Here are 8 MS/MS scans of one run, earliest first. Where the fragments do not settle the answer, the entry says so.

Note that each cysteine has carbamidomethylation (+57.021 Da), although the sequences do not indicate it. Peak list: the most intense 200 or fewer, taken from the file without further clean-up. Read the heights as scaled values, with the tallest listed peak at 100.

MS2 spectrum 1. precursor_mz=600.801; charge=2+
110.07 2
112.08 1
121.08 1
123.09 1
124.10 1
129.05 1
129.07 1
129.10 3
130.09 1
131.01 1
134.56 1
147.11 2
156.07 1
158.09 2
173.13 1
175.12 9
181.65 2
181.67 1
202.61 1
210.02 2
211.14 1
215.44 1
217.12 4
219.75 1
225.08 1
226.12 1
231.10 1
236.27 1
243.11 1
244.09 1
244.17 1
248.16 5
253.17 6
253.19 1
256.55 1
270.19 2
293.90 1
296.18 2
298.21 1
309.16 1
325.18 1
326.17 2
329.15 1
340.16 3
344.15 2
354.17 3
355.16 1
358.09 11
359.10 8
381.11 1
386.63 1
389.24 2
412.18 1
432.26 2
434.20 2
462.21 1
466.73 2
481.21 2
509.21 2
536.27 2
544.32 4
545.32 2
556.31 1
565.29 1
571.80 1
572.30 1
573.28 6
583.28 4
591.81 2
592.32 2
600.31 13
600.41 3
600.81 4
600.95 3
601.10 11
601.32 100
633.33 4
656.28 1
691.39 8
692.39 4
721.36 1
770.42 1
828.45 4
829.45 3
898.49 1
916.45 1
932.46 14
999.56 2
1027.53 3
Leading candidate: AGNEHFANALR at M+1 [99%]
Elemental formula: C51H78N18O16; Share of listed intensity explained: 15%; Order not fixed by the main ion series: A1-G2, A7-L10
Ions assigned:
110.07,H immonium
129.07,b2
158.09,y1-NH3
175.12,y1
243.11,b3
270.19,y2-H2O
355.16,b7-H2O++
412.18,b8-H2O++
481.21,a5
509.21,b5
536.27,y9++
544.32,y5
656.28,b6
691.39,y6
692.39,y6 13C
828.45,y7
829.45,y7 13C

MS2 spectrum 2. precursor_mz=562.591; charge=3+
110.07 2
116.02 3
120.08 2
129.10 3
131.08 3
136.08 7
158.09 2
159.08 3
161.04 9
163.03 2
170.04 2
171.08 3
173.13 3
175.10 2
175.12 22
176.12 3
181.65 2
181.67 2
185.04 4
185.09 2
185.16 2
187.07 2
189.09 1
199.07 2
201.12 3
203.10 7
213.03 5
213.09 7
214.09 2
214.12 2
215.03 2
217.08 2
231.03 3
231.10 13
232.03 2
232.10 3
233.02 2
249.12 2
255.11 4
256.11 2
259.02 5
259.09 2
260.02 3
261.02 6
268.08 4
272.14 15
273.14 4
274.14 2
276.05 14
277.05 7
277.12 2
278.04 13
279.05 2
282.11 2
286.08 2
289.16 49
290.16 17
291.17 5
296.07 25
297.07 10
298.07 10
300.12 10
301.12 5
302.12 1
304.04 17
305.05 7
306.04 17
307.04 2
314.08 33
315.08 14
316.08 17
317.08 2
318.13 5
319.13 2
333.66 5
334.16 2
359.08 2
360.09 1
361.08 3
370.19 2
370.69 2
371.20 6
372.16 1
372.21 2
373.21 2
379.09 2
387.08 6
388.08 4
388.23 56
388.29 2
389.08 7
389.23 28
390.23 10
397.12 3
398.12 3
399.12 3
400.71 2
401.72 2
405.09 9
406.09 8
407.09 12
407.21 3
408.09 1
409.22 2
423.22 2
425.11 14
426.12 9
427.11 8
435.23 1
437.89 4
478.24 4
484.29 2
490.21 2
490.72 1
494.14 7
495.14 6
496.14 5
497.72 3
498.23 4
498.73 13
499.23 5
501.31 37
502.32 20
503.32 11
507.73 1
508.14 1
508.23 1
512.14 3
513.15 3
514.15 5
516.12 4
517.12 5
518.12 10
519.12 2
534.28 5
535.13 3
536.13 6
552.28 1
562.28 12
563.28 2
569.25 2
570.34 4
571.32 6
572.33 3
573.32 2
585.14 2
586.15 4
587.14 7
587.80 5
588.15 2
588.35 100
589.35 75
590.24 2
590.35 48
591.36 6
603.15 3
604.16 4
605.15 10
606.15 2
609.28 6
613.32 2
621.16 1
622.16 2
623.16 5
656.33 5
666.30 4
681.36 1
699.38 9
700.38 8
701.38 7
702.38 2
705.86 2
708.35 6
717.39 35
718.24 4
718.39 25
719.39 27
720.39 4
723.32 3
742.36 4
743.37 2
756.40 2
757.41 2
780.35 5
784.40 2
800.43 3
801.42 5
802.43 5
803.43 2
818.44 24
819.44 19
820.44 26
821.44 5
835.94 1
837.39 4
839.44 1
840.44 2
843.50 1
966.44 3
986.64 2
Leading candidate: YHALAGEYGGPCYAR at M+1 [60%]
Ions assigned:
110.07,H immonium
136.08,Y immonium
158.09,y1-NH3
175.12,y1
176.12,y1 13C
333.66,y5++
334.16,y5++ 13C
372.16,b3
409.22,y3
569.25,y4
613.32,b6
666.30,y5
723.32,y6
742.36,b7
780.35,y7

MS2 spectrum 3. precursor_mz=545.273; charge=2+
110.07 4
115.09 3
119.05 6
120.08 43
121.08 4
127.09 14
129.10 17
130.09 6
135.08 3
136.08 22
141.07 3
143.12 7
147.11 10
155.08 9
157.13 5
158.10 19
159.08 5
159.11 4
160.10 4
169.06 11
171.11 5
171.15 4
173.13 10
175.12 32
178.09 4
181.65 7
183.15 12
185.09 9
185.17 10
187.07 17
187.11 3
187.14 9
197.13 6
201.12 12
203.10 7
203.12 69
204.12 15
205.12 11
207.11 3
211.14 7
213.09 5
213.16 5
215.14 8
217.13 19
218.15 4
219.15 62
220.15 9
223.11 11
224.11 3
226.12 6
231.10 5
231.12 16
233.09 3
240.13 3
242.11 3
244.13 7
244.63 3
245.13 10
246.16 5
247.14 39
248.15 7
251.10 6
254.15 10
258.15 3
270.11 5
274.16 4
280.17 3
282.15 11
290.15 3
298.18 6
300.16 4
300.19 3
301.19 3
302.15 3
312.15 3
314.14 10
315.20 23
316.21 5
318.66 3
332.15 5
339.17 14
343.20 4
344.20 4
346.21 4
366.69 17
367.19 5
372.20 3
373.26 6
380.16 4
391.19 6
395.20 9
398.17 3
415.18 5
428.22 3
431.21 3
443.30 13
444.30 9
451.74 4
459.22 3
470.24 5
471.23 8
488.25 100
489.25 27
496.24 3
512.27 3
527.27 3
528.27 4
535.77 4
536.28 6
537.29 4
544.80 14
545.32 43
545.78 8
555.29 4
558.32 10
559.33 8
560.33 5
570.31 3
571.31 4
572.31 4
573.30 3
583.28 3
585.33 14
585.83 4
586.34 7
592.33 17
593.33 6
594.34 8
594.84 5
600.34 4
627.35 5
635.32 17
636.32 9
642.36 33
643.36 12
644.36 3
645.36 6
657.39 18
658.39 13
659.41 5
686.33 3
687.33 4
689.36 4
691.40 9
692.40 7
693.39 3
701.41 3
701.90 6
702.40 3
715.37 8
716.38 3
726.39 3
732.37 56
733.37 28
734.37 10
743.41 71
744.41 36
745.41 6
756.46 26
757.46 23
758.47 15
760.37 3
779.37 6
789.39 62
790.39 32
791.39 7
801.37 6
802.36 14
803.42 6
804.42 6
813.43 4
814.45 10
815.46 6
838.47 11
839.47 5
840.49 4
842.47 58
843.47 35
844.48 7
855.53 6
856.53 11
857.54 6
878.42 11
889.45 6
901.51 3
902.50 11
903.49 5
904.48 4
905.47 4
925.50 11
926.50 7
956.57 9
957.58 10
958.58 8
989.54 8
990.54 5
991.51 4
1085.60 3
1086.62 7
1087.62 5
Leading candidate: EGLGPFPTDR at M+1 [99%]
Elemental formula: C48H73N13O16; Share of listed intensity explained: 26%; Order not fixed by the main ion series: E1-G2
Ions assigned:
120.08,F immonium
121.08,F immonium 13C
159.08,a2
169.06,b2-H2O
175.12,y1
187.07,b2
282.15,b3-H2O
290.15,y2
300.16,b3
302.15,GPF internal
314.14,PTD internal
339.17,b4-H2O
366.69,y6++
367.19,y6++ 13C
391.19,y3
395.20,y7++
451.74,y8++
470.24,y4-H2O
471.23,y4-NH3
488.25,y4
489.25,y4 13C
583.28,b6-H2O
635.32,y5
636.32,y5 13C
732.37,y6
733.37,y6 13C
734.37,y6 13C2
789.39,y7
790.39,y7 13C
791.39,y7 13C2

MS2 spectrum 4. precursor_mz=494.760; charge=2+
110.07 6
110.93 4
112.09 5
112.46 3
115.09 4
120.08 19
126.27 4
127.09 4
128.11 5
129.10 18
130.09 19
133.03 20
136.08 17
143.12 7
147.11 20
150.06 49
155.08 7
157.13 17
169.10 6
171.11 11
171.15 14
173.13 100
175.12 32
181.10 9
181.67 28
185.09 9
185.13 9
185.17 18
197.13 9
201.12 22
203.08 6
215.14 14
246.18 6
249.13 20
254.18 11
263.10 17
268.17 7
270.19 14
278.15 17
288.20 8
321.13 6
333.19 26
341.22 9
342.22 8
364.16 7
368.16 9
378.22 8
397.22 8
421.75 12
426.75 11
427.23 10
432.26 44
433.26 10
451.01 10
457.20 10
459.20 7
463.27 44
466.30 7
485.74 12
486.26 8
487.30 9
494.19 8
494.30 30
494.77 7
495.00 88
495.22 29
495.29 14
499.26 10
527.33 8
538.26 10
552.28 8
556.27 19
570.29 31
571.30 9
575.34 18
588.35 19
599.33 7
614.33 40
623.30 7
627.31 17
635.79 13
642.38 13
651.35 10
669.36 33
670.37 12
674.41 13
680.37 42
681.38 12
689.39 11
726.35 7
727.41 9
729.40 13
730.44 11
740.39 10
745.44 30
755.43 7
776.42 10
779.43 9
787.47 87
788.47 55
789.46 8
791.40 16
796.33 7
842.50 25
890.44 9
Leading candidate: IAEGAGAVAVM [85%]
Elemental formula: C42H73N11O14S; Share of listed intensity explained: 12%; Cleavage: one end was not made by the enzyme; Order not fixed by the main ion series: I1-A2, E3-G6
Ions assigned:
150.06,y1
157.13,a2
185.13,b2
249.13,y2
499.26,b6
570.29,b7
571.30,b7 13C
651.35,b8-H2O
669.36,b8
670.37,b8 13C
740.39,b9

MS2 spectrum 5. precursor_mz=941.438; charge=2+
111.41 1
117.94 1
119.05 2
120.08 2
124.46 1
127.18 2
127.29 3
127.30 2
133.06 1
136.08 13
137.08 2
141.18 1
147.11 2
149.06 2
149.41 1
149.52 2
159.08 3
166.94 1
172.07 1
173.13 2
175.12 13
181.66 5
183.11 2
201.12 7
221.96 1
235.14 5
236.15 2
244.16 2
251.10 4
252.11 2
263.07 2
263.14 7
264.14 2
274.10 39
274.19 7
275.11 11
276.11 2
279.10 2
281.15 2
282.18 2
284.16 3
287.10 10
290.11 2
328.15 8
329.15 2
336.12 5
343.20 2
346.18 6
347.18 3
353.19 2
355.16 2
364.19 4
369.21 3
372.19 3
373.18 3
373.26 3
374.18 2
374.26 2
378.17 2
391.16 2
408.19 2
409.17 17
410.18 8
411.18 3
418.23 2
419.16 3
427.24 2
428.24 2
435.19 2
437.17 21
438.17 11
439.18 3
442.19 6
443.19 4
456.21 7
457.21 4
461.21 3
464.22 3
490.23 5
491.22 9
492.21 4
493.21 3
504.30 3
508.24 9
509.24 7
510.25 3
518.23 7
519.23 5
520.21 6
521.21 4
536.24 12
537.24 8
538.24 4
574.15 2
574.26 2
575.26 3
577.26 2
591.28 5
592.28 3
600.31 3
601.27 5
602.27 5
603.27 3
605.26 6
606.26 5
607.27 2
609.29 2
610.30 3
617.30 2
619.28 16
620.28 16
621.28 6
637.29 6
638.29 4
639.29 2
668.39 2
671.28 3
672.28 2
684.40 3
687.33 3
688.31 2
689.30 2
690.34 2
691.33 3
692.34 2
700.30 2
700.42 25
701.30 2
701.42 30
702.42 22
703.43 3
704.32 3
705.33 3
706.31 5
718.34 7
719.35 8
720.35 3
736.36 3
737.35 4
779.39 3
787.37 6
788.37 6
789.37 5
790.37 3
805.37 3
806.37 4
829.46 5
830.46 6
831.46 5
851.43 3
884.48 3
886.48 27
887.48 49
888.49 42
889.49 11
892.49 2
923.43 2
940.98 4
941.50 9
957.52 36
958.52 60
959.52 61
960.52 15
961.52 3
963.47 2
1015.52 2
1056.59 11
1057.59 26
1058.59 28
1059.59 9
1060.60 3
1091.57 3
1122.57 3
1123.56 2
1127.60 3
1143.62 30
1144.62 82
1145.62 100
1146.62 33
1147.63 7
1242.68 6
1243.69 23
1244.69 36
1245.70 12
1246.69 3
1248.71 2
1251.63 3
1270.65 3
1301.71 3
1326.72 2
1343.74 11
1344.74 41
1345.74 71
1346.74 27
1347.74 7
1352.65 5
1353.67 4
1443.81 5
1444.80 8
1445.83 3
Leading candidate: GNDLETETELDFVEAAK at M+1 [15%]; else TVTSMRGRPSSAGCMGAR [5%]; else GN(+0.98)DLETETELDFVEAAK [5%]
Ions assigned for the leading candidate:
120.08,F immonium
147.11,y1
172.07,b2
201.12,y2-NH3
287.10,b3
418.23,y4
617.30,y11-H2O++
779.39,y7
892.49,y8
1122.57,y10
1352.65,y12

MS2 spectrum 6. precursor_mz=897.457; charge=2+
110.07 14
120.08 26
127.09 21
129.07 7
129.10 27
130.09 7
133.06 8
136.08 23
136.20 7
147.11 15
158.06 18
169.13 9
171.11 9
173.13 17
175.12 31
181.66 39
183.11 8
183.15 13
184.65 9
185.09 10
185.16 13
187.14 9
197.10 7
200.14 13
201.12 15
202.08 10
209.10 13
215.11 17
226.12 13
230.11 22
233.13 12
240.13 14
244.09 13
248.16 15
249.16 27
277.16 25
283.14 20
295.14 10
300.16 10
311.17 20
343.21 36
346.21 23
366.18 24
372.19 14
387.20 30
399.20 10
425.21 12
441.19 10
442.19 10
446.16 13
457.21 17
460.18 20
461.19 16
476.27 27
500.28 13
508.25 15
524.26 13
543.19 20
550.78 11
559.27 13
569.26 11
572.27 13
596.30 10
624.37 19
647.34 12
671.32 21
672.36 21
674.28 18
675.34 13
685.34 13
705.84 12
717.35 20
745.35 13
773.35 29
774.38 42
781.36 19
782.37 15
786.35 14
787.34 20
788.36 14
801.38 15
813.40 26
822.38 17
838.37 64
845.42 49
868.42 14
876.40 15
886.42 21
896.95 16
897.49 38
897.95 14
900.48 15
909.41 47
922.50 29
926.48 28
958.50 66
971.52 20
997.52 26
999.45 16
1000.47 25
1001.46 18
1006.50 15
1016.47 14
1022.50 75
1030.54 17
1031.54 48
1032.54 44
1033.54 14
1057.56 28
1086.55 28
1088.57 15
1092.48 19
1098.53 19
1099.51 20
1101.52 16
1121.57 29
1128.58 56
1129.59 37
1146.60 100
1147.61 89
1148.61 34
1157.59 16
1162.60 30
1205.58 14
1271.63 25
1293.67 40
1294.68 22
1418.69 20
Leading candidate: LYVFNADEAVLTDPAR [90%]
Elemental formula: C81H124N20O26; Share of listed intensity explained: 11%; Cleavage: one end was not made by the enzyme; Order not fixed by the main ion series: L1-Y2, E8-V10, L11-D13, P14-A15
Ions assigned:
120.08,F immonium
136.08,Y immonium
175.12,y1
249.16,a2
277.16,b2
343.21,y3
672.36,y6
971.52,y9
1086.55,y10
1157.59,y11
1271.63,y12
1418.69,y13

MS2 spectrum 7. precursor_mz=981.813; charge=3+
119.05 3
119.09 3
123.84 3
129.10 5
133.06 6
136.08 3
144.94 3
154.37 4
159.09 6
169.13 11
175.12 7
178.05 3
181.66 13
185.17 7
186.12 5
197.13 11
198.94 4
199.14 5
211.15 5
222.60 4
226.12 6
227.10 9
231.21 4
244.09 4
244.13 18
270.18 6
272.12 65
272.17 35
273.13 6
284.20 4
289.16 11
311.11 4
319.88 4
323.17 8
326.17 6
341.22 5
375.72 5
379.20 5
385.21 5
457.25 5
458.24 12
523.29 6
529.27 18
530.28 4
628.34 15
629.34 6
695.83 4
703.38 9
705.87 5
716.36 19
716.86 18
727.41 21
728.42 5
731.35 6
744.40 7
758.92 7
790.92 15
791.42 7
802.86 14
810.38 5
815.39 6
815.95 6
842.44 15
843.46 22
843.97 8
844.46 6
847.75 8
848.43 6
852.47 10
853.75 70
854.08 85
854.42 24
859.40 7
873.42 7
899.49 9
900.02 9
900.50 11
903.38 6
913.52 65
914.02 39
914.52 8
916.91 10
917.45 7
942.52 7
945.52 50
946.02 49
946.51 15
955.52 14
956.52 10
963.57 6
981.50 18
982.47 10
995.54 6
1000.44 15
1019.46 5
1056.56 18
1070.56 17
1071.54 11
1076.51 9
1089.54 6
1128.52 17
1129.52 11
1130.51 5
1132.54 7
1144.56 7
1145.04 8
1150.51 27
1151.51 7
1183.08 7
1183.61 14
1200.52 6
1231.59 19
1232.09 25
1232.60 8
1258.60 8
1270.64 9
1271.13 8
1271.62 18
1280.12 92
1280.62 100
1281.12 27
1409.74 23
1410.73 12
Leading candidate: DGVIPPTLNYETPDPEIDLDVVAGEPR with a sodium ion in place of a proton (+21.982 Da); the site is not settled [90%]
Ions assigned:
136.08,Y immonium
175.12,y1
244.13,a3
270.18,GVI internal
272.12,b3
272.17,y2
273.13,b3 13C
385.21,b4
458.24,y4
523.29,PPTLN internal
529.27,y5
530.28,y5 13C
628.34,y6
629.34,y6 13C
727.41,y7
728.42,y7 13C
842.44,y8
955.52,y9
956.52,y9 13C
1070.56,b10
1132.54,y20++
1183.08,y21++
1231.59,y22++
1232.09,y22++ 13C
1232.60,y22++ 13C2
1271.62,y23-NH3++
1280.12,y23++
1280.62,y23++ 13C
1281.12,y23++ 13C2
1409.74,y13
1410.73,y13 13C

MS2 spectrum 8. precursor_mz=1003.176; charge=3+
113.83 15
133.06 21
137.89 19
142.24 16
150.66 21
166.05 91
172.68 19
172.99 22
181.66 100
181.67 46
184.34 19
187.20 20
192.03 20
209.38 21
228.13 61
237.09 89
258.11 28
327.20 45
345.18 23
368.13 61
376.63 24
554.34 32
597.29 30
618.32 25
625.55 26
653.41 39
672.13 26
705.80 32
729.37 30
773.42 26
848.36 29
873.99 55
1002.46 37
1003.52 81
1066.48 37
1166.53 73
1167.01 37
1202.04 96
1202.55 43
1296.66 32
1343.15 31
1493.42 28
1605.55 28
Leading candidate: VQVLGGVLTTPELAADAAATAQTSQFVMAM(+15.99) [60%]
Ions assigned:
166.05,y1
228.13,b2
237.09,y2
258.11,AAD internal
327.20,b3
368.13,y3
554.34,b6
597.29,PELAAD internal
653.41,b7

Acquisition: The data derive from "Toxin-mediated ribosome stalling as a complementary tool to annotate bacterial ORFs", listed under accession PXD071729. The sample was sourced from Mycobacterium tuberculosis H37Rv. The digestion used trypsin. Spectrometer: Orbitrap Eclipse.